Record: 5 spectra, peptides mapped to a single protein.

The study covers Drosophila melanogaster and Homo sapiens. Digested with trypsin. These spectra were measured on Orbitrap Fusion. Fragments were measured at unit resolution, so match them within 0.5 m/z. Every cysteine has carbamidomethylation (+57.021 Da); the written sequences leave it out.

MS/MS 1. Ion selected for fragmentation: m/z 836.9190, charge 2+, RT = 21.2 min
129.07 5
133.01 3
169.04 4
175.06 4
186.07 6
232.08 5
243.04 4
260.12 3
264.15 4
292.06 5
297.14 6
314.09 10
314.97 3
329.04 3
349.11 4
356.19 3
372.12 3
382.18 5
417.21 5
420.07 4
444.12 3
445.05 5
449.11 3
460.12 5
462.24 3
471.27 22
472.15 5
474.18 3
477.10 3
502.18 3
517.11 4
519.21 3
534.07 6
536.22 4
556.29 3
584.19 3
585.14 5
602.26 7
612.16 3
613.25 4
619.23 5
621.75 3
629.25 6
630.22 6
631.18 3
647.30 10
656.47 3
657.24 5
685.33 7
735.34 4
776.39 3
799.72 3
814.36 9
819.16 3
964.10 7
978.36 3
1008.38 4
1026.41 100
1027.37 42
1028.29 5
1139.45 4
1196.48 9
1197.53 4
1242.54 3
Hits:
#1 GQQYGIPDETIPAGAR: 99%
Peak identities: 1026.41: y10, 1027.37: y10 iso1, 471.27: y5, 647.30: b6, 314.09: b3, 814.36: y8, 1196.48: y12, 685.33: y7, 186.07: b2, 534.07: b5, 297.14: b3-NH3, 629.25: b6-H2O, 460.12: b4-NH3, 619.23: a6, 472.15: y5 iso1, 169.04: b2-NH3, 1139.45: y11, 1008.38: y10-H2O, 1197.53: y12 iso1, 517.11: b5-NH3, 175.06: y1, 477.10: b4, 356.19: y4-H2O, 584.19: y6, 449.11: a4

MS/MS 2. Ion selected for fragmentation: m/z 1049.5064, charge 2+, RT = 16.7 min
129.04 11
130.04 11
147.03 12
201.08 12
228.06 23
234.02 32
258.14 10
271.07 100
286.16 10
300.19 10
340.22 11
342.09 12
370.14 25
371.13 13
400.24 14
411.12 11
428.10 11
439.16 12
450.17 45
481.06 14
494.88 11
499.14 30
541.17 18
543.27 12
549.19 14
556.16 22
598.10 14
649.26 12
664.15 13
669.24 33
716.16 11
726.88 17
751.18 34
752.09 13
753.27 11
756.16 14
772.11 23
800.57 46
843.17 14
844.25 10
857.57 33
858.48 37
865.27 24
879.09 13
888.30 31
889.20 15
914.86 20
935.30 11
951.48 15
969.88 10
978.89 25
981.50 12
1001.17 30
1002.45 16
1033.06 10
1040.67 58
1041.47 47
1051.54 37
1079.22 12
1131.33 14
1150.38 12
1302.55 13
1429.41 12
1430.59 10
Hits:
#1 AAQVEGLGAGNELHSDVSESK: 99%
Peak identities: 271.07: b3, 1040.67: precursor-H2O++, 800.57: y16++, 450.17: y4, 751.18: y7, 669.24: b7, 234.02: y2, 888.30: y8, 499.14: b5, 370.14: b4, 556.16: b6, 889.20: y8 iso1, 549.19: y5, 481.06: b5-H2O, 752.09: y7 iso1, 664.15: y6, 147.03: y1, 1429.41: y14, 342.09: a4, 130.04: y1-NH3, 129.04: y1-H2O, 1430.59: y14 iso1

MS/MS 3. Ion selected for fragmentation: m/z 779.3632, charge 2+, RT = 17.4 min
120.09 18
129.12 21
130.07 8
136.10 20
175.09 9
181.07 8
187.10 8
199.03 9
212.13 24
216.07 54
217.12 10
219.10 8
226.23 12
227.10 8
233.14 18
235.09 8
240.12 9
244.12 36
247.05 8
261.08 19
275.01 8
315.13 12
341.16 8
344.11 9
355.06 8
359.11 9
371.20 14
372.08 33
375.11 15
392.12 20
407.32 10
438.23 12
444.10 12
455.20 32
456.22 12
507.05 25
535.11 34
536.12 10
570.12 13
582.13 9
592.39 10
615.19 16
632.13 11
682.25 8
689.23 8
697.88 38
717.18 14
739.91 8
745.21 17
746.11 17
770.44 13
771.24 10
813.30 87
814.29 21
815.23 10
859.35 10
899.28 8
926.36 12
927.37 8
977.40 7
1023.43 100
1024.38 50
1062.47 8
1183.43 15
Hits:
#1 YPNCPLPTCPNPK: 99%
Peak identities: 1023.43: y9, 813.30: y7, 1024.38: y9 iso1, 697.88: y12++, 244.12: y2, 535.11: b4, 455.20: y4, 507.05: a4, 814.29: y7 iso1, 129.12: y1-H2O, 261.08: b2, 233.14: a2, 745.21: b6, 615.19: y5 or b5-NH3, 375.11: b3, 1183.43: y10 or b10-NH3, 770.44: precursor-H2O++, 456.22: y4 iso1, 926.36: y8, 632.13: b5, 536.12: b4 iso1, 592.39: y10++, 407.32: y7++, 927.37: y8 iso1

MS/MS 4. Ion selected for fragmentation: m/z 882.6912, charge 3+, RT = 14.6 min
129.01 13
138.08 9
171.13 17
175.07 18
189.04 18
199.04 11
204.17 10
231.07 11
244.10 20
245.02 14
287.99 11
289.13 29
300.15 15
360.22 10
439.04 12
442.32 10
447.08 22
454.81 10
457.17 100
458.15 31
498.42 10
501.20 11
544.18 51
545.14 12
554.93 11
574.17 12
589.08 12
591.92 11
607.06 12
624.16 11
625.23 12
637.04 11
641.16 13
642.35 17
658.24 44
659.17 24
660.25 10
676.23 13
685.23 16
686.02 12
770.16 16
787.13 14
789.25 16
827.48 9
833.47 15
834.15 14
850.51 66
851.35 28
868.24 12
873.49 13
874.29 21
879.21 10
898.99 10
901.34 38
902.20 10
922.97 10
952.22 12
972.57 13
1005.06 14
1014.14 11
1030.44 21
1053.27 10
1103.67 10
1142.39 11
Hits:
#1 TSEEYDSSATETADEENENSPANR: 99%
Peak identities: 457.17: y4, 544.18: y5, 658.24: y6, 901.34: y8, 458.15: y4 iso1, 289.13: y2, 659.17: y6 iso1, 447.08: b4, 1030.44: y9, 874.29: y16++, 175.07: y1, 189.04: b2, 642.35: b12-H2O++, 873.49: b16++, 545.14: y5 iso1, 1142.39: y10-NH3, 360.22: y3, 902.20: y8 iso1

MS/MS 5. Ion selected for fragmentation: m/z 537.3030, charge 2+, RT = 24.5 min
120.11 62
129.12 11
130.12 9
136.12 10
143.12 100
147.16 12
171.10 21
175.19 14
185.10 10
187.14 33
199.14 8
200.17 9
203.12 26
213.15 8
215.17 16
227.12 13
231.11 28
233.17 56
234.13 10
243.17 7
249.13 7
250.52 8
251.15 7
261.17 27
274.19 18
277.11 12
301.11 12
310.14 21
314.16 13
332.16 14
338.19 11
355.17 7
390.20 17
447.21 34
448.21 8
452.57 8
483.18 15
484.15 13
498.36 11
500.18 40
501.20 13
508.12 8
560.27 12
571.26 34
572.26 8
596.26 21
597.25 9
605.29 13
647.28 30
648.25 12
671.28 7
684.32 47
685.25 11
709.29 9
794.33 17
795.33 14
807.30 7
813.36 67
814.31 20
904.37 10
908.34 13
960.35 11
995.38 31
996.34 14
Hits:
#1 LFELAPEVR: 99%
Peak identities: 813.36: y7, 120.11: imm. F, 233.17: a2, 684.32: y6, 500.18: y4, 571.26: y5, 261.17: b2, 814.31: y7 iso1, 274.19: y2, 390.20: b3, 483.18: y4-NH3, 175.19: y1, 501.20: y4 iso1, 685.25: y6 iso1, 960.35: y8, 572.26: y5 iso1, 250.52: y4++, 671.28: b6, 243.17: b2-H2O

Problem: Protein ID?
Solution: Smrter, isoform G (Smr, M9PGZ8, Drosophila melanogaster).